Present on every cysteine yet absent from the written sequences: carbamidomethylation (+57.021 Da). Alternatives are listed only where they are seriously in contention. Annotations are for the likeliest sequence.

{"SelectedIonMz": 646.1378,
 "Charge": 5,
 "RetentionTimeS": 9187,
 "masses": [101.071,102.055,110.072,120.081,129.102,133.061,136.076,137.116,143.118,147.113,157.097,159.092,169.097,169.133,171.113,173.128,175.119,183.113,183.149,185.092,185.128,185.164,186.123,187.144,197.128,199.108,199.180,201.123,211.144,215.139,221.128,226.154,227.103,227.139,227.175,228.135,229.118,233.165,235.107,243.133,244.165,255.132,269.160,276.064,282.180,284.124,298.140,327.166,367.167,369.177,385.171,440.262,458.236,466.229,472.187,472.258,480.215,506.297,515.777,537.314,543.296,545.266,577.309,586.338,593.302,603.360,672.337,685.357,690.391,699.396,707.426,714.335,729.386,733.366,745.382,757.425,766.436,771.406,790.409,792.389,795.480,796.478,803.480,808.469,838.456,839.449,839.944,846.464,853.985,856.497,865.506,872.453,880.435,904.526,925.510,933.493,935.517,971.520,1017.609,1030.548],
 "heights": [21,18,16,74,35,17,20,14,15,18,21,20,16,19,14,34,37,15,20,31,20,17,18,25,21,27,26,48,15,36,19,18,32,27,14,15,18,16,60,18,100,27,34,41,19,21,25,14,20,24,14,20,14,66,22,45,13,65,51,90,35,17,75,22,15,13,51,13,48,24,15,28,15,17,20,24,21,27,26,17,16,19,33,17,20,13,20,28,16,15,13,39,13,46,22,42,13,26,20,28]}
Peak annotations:
147.113 y1+
244.165 y2+
472.258 y4+
543.296 y5+
672.337 y6+
771.406 y7+
872.453 y8+
685.357 y13++
506.297 b4+
757.425 b7+
856.497 b8+
971.520 b9+
129.102 y1-H2O+
226.154 y2-H2O+
227.139 y2-NH3+
101.071 immonium Q
102.055 immonium E
136.076 immonium Y
Peptide call: KYTLPPGVDPTQVSSSLSPEGTLTVEAPMPK
Certainty: probable
Elemental formula: C143H232N34O48S
Theoretical neutral mass: 3225.6479 Da
Precursor error: +1.5 ppm
Intensity explained: 22%
Bonds covered: 12 of 30
From protein: Heat shock protein beta-1 (HSPB1, P04792)
Location: 141-171
Neutral mass: 3225.653 Da
Order taken from the database: K1-L4, P5-G7, P10-S18, P19-L23, P28-M29

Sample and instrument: The specimen is from Homo sapiens. The sample: material: breast tumour tissue (FFPE) spiked with super-SILAC mix. The digestion used trypsin. Note that fragmentation was by HCD.